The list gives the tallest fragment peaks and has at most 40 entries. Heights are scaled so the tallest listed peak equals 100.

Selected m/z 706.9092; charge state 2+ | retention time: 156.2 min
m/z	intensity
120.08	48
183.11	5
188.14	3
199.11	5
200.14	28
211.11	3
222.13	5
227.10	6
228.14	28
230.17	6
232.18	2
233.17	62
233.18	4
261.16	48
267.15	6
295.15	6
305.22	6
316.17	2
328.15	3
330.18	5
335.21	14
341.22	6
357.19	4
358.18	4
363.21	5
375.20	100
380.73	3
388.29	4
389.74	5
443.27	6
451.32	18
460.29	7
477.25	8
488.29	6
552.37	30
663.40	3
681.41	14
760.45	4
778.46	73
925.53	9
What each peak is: Imm-F (120.08) | internal-PE-28 (199.11) | internal-IN-28 (200.14) | internal-PE (227.10) | internal-IN (228.14) | a2 (233.17) | b2 (261.16) | tag ion (305.22) | internal-PET (328.15) | internal-INL (341.22) | b3-18 (357.19) | b3-17 (358.18) | b3 (375.20) | y4-18^2 (380.73) | y4^2 (389.74) | y1 (451.32) | a4 (460.29) | b4 (488.29) | y2 (552.37) | y3-18 (663.40) | y3 (681.41) | y4-18 (760.45) | y4 (778.46) | y5 (925.53)
Proposed peptide: FINLFPETK[TMTpro], 0.99
Modifications: a TMTpro tag on K9
Calculated monoisotopic mass: 1411.8036 Da
Precursor mass error: +0.2 ppm
Cleavages seen: 7 of 8
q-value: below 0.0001
Protein: AP-2 complex subunit alpha-1 (Ap2a1, P17426)
Measured neutral mass: 1411.804 Da
Order not fixed by the main ion series: F1-I2

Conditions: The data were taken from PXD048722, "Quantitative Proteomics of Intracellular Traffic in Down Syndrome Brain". Material from Mus musculus was analysed. Sample conditions: strain: Ts65Dn x B6C3F1 offspring; material: cerebral cortex synaptic fraction; extract: Triton-insoluble synaptic fraction. Peptides were produced with trypsin as the protease. Tandem mass spectra were obtained on Orbitrap Fusion.